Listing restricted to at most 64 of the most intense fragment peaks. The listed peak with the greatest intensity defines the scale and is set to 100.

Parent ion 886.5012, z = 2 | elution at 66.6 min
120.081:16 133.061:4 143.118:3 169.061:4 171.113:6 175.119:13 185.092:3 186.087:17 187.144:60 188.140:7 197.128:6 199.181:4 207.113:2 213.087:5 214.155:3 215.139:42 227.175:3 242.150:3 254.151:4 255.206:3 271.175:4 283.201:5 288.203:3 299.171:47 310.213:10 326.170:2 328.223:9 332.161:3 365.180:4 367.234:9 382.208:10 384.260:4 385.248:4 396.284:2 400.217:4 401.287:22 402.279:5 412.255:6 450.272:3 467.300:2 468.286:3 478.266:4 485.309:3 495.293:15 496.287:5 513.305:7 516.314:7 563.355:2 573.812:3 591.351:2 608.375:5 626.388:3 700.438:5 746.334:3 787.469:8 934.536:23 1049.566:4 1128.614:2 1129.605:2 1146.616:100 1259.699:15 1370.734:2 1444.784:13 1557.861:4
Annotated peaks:
120.081,imm(F)
143.118,internal IG-28
171.113,internal IG
175.119,y1
185.092,internal PD-28
186.087,internal GQ
187.144,a2
197.128,b2-18
199.181,internal II-28
213.087,internal PD
214.155,internal QL-28
215.139,b2
227.175,internal II
242.150,internal QL
271.175,y2-17
288.203,y2
299.171,internal IGQ
310.213,b3-18
326.170,internal LPD
328.223,b3
367.234,b4-18
384.260,y3-17
385.248,b4
401.287,y3
412.255,internal IIGQ
485.309,a5
495.293,b5-18
513.305,b5
516.314,y4
573.812,y10^2
608.375,b6-18
626.388,b6
700.438,y6
787.469,y7
934.536,y8
1049.566,y9
1128.614,y10-18
1146.616,y10
1259.699,y11
1370.734,y12-17
1444.784,y13
1557.861,y14
Best match: TIIGQLPDFSAIDLIR
Certainty: 99%
Mods: none
Formula: C81H134N20O24
Theoretical neutral mass: 1770.9880 Da
Precursor mass error: -0.1 ppm
Neutral mass: 1770.988 Da
Order taken from the database: T1-I2, A11-I12

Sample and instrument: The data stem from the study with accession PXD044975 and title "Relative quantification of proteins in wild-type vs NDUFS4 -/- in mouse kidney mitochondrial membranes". The specimen is from Mus musculus. Sample conditions: material: kidney mitochondrial membranes; genotype: Ndufs4 knockout (-/-); health: Leigh syndrome model; time: age 4-5 weeks. The digestion used trypsin. Precursors were fragmented using HCD; instrument: Q Exactive HF.